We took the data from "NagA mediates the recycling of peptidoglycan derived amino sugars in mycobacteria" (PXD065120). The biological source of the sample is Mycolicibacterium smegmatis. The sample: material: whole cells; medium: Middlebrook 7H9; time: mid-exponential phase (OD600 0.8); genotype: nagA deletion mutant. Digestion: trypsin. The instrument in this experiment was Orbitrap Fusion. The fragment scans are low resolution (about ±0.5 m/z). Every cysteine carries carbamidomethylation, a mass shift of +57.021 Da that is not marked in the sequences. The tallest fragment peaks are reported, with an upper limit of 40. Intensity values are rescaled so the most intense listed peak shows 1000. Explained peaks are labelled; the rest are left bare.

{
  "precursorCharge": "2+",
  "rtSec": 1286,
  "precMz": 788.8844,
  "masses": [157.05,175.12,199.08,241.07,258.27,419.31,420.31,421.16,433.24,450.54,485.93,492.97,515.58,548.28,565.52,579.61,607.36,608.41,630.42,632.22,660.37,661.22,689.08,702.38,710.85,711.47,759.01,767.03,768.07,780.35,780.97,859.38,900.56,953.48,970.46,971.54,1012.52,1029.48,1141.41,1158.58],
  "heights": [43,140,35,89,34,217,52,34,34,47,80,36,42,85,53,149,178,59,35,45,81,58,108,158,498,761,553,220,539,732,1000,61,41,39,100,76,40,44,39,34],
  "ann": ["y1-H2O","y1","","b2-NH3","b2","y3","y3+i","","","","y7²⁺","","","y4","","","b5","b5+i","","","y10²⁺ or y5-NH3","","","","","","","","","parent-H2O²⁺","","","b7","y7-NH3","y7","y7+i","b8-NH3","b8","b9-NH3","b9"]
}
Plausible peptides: {"TRGYEHREEPFR": "99%"}
Mods: none | Error: +0.0 ppm | Bonds covered: 6 of 11 | Organism: Mycolicibacterium smegmatis | Neutral mass: 1575.754 Da | Order taken from the database: T1-R2, G3-E5, H6-R7, P10-F11